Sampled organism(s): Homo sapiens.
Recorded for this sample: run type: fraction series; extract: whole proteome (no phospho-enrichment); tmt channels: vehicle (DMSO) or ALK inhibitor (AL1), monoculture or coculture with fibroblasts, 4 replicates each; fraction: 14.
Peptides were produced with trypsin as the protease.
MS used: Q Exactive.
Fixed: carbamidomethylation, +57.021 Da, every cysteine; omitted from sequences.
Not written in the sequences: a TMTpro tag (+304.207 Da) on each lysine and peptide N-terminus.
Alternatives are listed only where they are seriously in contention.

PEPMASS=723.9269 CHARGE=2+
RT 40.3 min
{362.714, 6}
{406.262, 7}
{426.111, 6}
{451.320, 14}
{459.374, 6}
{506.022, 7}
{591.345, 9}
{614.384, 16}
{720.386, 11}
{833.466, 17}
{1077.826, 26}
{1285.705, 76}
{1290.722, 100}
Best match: TGQEIYK (prob. 99%)
Mass error: +1.2 ppm
Intensity explained: 25%
Bond coverage: 5 of 6
Neutral mass: 1445.839 Da
Residues the ladder does not order: G2-Q3
Interpreted peaks:
ion	m/z
b1	406.26
y1	451.32
b3	591.35
y2	614.38
b4	720.39
b5	833.47